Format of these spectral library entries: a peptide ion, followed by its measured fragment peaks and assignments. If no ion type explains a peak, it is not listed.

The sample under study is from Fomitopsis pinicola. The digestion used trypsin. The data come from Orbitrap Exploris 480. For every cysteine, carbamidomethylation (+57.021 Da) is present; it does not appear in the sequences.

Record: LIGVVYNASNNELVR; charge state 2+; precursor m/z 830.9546
129.102 120 int. GV-CO
136.076 58 Imm-Y
157.097 48 int. GV
171.112 15 int. IG
175.119 138 y1
185.164 16 int. LV-CO
199.144 20 int. VV
199.180 503 a2
213.159 28 int. LV
227.175 341 b2
235.144 34 int. VY-CO
256.166 173 int. GVV
263.139 28 int. VY
270.181 120 int. IGV
274.185 48 y2
278.114 23 int. YN
284.197 500 b3
355.270 280 a4
369.248 155 int. IGVV
377.181 14 int. VYN
383.265 185 b4
387.272 63 y3
454.338 53 a5
482.333 32 b5
516.314 15 y4
630.360 43 y5
727.376 16 y6-NH3
744.398 75 y6
814.410 27 y7-NH3
902.469 336 y8
999.477 48 y9-NH3
1016.510 539 y9
1162.555 80 y10-NH3
1179.574 999 y10
1261.614 60 y11-NH3
1278.643 826 y11
1377.702 56 y12
1417.704 32 y13-NH3
1434.735 351 y13
ID confidence: near certain, 99%

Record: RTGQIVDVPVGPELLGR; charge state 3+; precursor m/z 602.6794
175.120 469 y1
443.232 173 b4
458.306 345 y4
556.318 238 b5
684.394 177 y6
741.427 415 y7
770.416 999 b7
869.494 403 b8
937.547 429 y9
ID confidence: near certain, 99%

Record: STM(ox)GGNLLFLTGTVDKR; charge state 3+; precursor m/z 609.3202
120.081 999 Imm-F
161.092 211 a2
175.119 141 y1
189.087 116 b2
240.135 92 int. GTV-H2O
258.143 104 int. GTV
303.214 355 y2
388.715 70 y7(2+)
675.376 288 y6
776.428 476 y7
889.508 199 y8
1036.576 360 y9
1149.672 63 y10
ID confidence: near certain, 99%